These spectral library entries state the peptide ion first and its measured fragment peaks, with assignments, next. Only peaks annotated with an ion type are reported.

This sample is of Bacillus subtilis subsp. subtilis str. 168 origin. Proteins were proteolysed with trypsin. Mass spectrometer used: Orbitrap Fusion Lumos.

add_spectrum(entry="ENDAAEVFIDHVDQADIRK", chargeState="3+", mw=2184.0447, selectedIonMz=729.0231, productMz=np.array([129.1022, 147.1127, 226.0822, 244.0927, 341.1091, 359.1199, 412.1465, 416.2979, 483.1837, 541.2914, 598.8040, 612.2271, 655.3470, 723.0194, 778.4150, 833.9306, 842.9366, 878.4553, 913.9744, 962.4781, 971.4869, 1196.6012]), abundance=np.array([56, 60, 216, 117, 333, 96, 473, 292, 173, 224, 61, 172, 136, 1000, 519, 83, 590, 856, 280, 61, 418, 110]), ann=["y1-H2O", "y1", "b2-H2O", "b2", "b3-H2O", "b3", "b4-H2O", "y3", "b5-H2O", "y9^2", "y10^2", "b6-H2O", "y11^2", "precursor-H2O^3", "y13^2", "y14-H2O^2", "y14^2", "y15^2", "y16^2", "y17-H2O^2", "y17^2", "y10"])
Posterior probability: 0.99